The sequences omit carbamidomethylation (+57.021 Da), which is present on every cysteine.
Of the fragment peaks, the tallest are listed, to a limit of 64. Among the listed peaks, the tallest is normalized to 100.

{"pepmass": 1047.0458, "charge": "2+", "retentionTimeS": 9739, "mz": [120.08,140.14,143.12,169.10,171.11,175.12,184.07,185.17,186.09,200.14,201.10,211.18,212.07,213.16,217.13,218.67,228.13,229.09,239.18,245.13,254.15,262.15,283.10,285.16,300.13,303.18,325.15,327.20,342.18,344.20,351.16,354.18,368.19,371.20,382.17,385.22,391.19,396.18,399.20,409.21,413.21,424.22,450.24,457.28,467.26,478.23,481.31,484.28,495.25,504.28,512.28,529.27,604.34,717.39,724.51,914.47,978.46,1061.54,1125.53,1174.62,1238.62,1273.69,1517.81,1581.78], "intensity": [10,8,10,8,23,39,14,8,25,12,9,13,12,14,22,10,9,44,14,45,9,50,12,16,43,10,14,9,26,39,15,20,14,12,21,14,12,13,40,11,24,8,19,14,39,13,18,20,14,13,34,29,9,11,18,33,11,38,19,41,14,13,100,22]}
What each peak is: immonium F at 120.08; a2 at 143.12; b2 at 171.11; y1 at 175.12; y2-NH3 at 245.13; y2 at 262.15; b3 at 285.16; int(ANN) at 300.13; int(NVL) at 327.20; int(NNL) at 342.18; int(PFV) at 344.20; a4 at 371.20; b4-NH3 at 382.17; y3 at 391.19; b4 at 399.20; int(ANNL) at 413.21; int(LPFV) at 457.28; a5 at 484.28; b5-NH3 at 495.25; y4 at 504.28; b5 at 512.28; y6 at 717.39; y9-CH4SO at 914.47; y9 at 978.46; y10-CH4SO at 1061.54; y10 at 1125.53; y11-CH4SO at 1174.62; y11 at 1238.62; y12-CH4SO at 1273.69; y14-CH4SO at 1517.81; y14 at 1581.78
Top hit: VANNLPFVLFGGM(+15.99)NVLESR
ID confidence: high
Modified residues: oxidation on M13
Calculated mass: 2092.0775 Da
Explained intensity: 61%
Protein: 2-dehydro-3-deoxyphosphooctonate aldolase (kdsA, B4EVS0)
Location: 13-31
Observed mass: 2092.077 Da
Stretches of unproven order: V1-A2, P6-V8, G11-M13, N14-V15

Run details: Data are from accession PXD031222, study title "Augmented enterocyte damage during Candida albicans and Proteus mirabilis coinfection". Species in the dataset: Candida albicans and Proteus mirabilis HI4320. Sample conditions: strain: HI4320; medium: KBM cell culture medium; treatment: none (unconditioned medium); time: 5 h. Protein cleavage by trypsin. Spectra were acquired on Q Exactive HF.